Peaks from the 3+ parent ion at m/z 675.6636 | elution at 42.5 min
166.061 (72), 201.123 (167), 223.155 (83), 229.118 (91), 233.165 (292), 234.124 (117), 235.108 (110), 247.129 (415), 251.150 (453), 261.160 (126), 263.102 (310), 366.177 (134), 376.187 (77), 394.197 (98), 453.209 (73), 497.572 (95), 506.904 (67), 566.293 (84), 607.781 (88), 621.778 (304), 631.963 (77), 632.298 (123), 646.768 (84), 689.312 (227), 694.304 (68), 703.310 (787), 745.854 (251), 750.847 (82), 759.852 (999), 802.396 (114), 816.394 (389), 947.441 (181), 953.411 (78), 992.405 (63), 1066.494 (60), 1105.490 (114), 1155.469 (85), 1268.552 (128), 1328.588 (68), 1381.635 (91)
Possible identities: {"LHDSISEEGHHYLIFDL": "almost certain"}
PTMs: none | Calculated monoisotopic mass: 2023.9640 Da | Explained intensity: 74% | Bond coverage: 11 of 16 | Precursor neutral mass: 2023.969 Da | Cleavage: one end was not made by the enzyme | Stretches of unproven order: L1-H2, S6-H10
Interpreted peaks: 201.123: int(SI); 223.155: a2; 229.118: y2-H2O; 233.165: int(IF-CO); 235.108: int(FD-CO); 247.129: y2; 251.150: b2; 261.160: int(IF); 263.102: int(FD); 366.177: b3; 376.187: y3-H2O; 394.197: y3; 453.209: b4; 566.293: b5; 621.778: b11 2+; 694.304: b12-H2O 2+; 703.310: b12 2+; 750.847: b13-H2O 2+; 759.852: b13 2+; 816.394: b14 2+; 947.441: b16 2+; 1105.490: b10

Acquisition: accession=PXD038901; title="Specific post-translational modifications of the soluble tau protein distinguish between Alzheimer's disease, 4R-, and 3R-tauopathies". Sample from Homo sapiens. Sample details: material: post mortem brain cortex. The protein sample was treated with trypsin for digestion. How were the spectra acquired? On Orbitrap Fusion Lumos, using HCD.